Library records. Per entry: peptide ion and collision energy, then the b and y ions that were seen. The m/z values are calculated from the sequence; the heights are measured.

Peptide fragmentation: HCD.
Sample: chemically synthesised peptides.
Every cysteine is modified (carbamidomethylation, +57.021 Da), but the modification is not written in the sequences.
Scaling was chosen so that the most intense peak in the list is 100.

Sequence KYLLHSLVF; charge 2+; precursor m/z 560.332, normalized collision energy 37
166.09|73 y(1)
265.15|31 y(2)
292.17|10 b(2)
328.20|70 b(5)^2+
371.72|100 b(6)^2+
405.25|41 b(3)
414.75|19 y(7)^2+
428.26|23 b(7)^2+
518.33|42 b(4)
602.33|10 y(5)
655.39|32 b(5)
742.42|48 b(6)
828.50|10 y(7)
855.51|32 b(7)
954.58|5 b(8)
991.56|3 y(8)

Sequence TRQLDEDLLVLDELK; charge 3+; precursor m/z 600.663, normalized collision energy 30
147.11|9 y(1)
258.16|3 b(2)
260.20|13 y(2)
307.67|2 b(5)^2+
309.18|1 y(5)^2+
358.71|3 y(6)^2+
372.19|2 b(6)^2+
386.21|2 b(3)
389.24|8 y(3)
415.26|2 y(7)^2+
429.70|18 b(7)^2+
486.24|11 b(8)^2+
499.30|8 b(4)
504.27|28 y(4)
542.79|6 b(9)^2+
614.33|16 b(5)
617.35|80 y(5)
716.42|100 y(6)
743.37|9 b(6)
829.50|47 y(7)
858.40|100 b(7)
942.59|4 y(8)
971.48|78 b(8)
1057.61|5 y(9)
1084.56|29 b(9)
1183.63|5 b(10)

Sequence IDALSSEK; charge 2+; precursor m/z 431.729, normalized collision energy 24
147.11|2 y(1)
229.12|43 b(2)
276.16|2 y(2)
300.16|14 b(3)
317.67|1 y(6)^2+
363.19|5 y(3)
413.24|1 b(4)
450.22|25 y(4)
500.27|1 b(5)
563.30|17 y(5)
634.34|81 y(6)
749.37|100 y(7)

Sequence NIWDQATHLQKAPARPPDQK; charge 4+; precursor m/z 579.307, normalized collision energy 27
147.11|7 y(1)
228.13|18 b(2)
275.17|10 y(2)
454.75|4 y(8)^2+
553.31|5 y(15)^3+
596.00|6 y(16)^3+
634.34|28 y(17)^3+
680.69|4 b(18)^3+
696.36|100 y(18)^3+
743.42|3 y(13)^2+
793.94|4 y(14)^2+
811.44|2 y(7)
829.46|4 y(15)^2+
908.49|11 y(8)
951.00|3 y(17)^2+
979.53|3 y(9)

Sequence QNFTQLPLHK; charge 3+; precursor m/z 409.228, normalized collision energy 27
147.11|8 y(1)
243.11|6 b(2)
247.66|22 y(4)^2+
284.17|28 y(2)
304.20|6 y(5)^2+
368.23|3 y(6)^2+
390.18|6 b(3)
397.26|8 y(3)
418.75|10 y(7)^2+
491.22|9 b(4)
492.29|6 y(8)^2+
494.31|100 y(4)
607.39|17 y(5)
619.28|8 b(5)
732.37|1 b(6)
735.45|6 y(6)
836.50|6 y(7)